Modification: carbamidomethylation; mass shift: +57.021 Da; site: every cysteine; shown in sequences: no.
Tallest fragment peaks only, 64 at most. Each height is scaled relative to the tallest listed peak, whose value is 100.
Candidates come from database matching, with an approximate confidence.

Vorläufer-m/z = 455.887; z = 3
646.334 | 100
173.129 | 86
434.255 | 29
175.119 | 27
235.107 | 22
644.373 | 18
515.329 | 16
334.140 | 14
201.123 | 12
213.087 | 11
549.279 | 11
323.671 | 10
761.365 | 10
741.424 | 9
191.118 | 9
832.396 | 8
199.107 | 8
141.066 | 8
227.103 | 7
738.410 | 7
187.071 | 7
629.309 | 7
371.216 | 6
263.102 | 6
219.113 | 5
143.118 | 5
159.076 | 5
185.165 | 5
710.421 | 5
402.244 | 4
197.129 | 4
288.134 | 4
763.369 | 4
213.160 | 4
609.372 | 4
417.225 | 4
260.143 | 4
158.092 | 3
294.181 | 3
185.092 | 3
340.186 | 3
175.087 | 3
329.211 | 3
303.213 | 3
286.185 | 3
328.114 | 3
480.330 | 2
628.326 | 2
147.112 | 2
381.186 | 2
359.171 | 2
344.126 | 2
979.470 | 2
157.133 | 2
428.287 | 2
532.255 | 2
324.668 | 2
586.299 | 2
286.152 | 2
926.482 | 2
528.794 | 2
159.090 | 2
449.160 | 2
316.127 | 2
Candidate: SIADFADPDMKR, confident
Modifications: none | Theoretical neutral mass: 1364.6395 Da | Explained intensity: 72% | Backbone bonds with an ion: 9 of 11 | Source protein: Sorbose reductase SOU1 (MMYC01_209145, A0A175VQK4) | Location: 236-247 | Measured neutral mass: 1364.639 Da | Specificity: one end was not made by the enzyme | Residues whose order the peaks leave open: S1-I2, A3-D4
Ions assigned:
y1: 175.119
y2: 303.213
y3: 434.255
y4: 549.279
y5: 646.334
y5++: 323.671
y6: 761.365
y6++: 381.186
y7: 832.396
y8: 979.470
b2: 201.123
y1-NH3: 158.092
y2-NH3: 286.185
y3-NH3: 417.225
y4-NH3: 532.255
y5-H2O: 628.326
y5-NH3: 629.309
a2: 173.129
internal-AD-CO: 159.076
internal-DP-CO: 185.092
internal-AD: 187.071
internal-FA-CO: 191.118
internal-DP: 213.087
internal-FA: 219.113
internal-DF-CO: 235.107
internal-MK: 260.143
internal-DF: 263.102
internal-DPD: 328.114
internal-ADF: 334.140
internal-PDM: 344.126

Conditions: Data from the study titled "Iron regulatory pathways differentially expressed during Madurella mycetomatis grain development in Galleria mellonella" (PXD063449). Taxonomy: Madurella mycetomatis. The sample: strain: MM55; material: mycelia; treatment: iron limitation; time: 7 days; medium: iron-deplete yeast nitrogen base with glucose and glutamine, pH 6.5; extract: SDS lysate, FASP tryptic digest. Proteolysis was carried out with trypsin. Fragmentation by HCD; spectra measured on Q Exactive.